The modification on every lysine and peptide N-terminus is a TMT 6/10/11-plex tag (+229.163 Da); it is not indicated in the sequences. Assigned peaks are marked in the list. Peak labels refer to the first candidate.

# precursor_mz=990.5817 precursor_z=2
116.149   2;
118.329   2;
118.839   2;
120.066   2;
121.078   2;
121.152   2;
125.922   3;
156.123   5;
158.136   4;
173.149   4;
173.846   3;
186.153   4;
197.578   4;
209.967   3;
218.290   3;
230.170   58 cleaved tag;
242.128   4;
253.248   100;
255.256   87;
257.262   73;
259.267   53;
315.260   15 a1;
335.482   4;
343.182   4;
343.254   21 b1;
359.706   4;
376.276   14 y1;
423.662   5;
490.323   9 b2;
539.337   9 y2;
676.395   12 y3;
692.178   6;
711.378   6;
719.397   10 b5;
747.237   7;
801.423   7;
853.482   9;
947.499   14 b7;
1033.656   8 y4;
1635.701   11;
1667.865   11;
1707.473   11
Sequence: LFGGDIDKHYK
Confidence in the match: 98%
Modifications: only the fixed ones | Formula: C84[13C]12H149N18[15N]3O23 | Calculated mass: 1979.1449 Da | Precursor mass error: +2.0 ppm | Matched intensity: 28% | Backbone bonds with an ion: 7 of 10 | Order taken from the database: G3-D5, I6-D7

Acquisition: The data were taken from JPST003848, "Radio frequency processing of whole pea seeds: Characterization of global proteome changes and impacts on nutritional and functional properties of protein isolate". The sample was prepared from Lathyrus oleraceus subsp. oleraceus. The sample: material: seed protein isolate. Proteins were digested with trypsin. Acquisition was done on Q Exactive.